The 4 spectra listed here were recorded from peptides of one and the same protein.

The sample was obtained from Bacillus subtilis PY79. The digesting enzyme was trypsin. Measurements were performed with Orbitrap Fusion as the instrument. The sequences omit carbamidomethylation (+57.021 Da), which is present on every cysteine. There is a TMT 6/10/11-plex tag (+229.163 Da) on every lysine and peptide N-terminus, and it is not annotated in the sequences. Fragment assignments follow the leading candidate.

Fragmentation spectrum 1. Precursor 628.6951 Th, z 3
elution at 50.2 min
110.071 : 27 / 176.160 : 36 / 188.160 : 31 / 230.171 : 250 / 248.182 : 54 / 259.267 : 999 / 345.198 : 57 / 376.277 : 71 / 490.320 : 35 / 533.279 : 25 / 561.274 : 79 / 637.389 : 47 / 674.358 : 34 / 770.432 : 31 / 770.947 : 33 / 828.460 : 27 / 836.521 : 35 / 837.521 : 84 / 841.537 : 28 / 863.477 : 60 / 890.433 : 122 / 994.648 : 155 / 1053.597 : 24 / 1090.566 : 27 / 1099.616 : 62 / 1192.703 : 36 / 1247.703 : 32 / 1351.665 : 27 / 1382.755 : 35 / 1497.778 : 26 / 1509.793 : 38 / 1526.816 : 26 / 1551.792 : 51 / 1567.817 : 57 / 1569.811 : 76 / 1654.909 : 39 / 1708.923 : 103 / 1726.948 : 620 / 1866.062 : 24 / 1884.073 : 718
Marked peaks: 376.28 -> y1 +K, 490.32 -> y2 +N, 637.39 -> y3 +F, 994.65 -> y4 +K, 345.20 -> b1 +D, 561.27 -> b3 +SE, 674.36 -> b4 +L, 890.43 -> b6 +TD, 1247.70 -> b7 +K, 1192.70 -> y6-H2O, 533.28 -> a3, 1884.07 -> p, 230.17 -> intact tag
Potential peptides:
1) DSELTDKFNK (0.99)

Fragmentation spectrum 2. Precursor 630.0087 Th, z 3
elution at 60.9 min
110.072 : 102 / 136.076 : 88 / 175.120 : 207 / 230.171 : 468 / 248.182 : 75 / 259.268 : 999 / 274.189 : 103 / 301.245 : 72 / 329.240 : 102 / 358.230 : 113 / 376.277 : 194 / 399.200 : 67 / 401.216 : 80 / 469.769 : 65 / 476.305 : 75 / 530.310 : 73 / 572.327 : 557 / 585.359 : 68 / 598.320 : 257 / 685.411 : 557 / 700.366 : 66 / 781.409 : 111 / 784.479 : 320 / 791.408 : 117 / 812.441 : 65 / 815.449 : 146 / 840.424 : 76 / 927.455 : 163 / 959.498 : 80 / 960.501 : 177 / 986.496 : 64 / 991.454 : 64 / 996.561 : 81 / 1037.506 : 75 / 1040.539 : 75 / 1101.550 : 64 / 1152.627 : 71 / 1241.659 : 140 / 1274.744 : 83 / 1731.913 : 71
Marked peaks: 175.12 -> y1 +R, 401.22 -> y3 +PE, 700.37 -> y6 +TPT, 991.45 -> y9 +SGM(+15.99), 358.23 -> b1 +Q, 572.33 -> b3 +VD, 685.41 -> b4 +L, 784.48 -> b5 +V, 840.42 -> y8-CH4SO, 927.46 -> y9-CH4SO, 1040.54 -> y10-CH4SO, 230.17 -> intact tag
Potential peptides:
1) QVDLVLSGM(+15.99)TPTPER (0.99)

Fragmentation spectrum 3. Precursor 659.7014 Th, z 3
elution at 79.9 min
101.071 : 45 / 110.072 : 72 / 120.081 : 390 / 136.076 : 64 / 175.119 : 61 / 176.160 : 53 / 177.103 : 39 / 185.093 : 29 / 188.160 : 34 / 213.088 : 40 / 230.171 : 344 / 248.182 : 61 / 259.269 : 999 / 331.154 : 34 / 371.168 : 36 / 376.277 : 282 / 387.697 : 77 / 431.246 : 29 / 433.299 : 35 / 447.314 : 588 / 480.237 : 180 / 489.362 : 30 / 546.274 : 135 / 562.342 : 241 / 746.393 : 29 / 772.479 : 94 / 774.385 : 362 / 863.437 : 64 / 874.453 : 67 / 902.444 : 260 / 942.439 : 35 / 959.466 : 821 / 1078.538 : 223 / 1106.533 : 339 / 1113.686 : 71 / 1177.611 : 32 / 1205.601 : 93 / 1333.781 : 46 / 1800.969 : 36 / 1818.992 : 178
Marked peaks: 376.28 -> y1 +K, 447.31 -> y2 +A, 562.34 -> y3 +D, 772.48 -> y5 +IP, 431.25 -> b2 +SN, 546.27 -> b3 +D, 774.39 -> b5 +DL, 902.44 -> b6 +Q, 959.47 -> b7 +G, 1106.53 -> b8 +F, 1205.60 -> b9 +V, 942.44 -> b7-NH3, 746.39 -> a5, 874.45 -> a6, 1078.54 -> a8, 1177.61 -> a9, 185.09 -> int PD-CO, 213.09 -> int PD, 101.07 -> Q immonium, 120.08 -> F immonium, 230.17 -> intact tag
Potential peptides:
1) SNDDLQGFVIPDAK (0.90)

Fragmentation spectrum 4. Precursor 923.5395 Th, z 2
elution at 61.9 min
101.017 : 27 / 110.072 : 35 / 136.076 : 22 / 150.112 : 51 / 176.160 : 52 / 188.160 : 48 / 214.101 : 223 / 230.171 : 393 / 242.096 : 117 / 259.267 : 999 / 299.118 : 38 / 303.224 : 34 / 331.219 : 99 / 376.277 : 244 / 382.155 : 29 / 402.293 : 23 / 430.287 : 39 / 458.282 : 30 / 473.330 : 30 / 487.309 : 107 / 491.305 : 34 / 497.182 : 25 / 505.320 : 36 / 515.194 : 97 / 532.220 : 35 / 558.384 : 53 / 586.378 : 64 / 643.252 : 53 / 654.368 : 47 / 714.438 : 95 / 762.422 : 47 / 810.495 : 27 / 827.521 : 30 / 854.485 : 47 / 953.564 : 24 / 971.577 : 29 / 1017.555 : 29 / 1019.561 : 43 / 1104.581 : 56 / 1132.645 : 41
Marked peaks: 376.28 -> y1 +K, 505.32 -> y2 +E, 762.42 -> y4 +QE, 1019.56 -> y7 +GSI, 1132.65 -> y8 +L, 331.22 -> b1 +T, 430.29 -> b2 +V, 487.31 -> b3 +G, 586.38 -> b4 +V, 714.44 -> b5 +Q, 827.52 -> b6 +L, 971.58 -> b8 +GS, 810.50 -> b6-NH3, 953.56 -> b8-H2O, 303.22 -> a1, 402.29 -> a2, 558.38 -> a4, 230.17 -> intact tag
Potential peptides:
1) TVGVQLGSIQEEK (0.99)

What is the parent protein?
Arginine-binding extracellular protein ArtP (artP, P54535).

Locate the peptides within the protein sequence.
QVDLVLSGMTPTPER (90-104), TVGVQLGSIQEEK (139-151), SNDDLQGFVIPDAK (197-210), DSELTDKFNK (223-232).

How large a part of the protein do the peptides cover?
Residue count: 52 covered of 255 total (20%).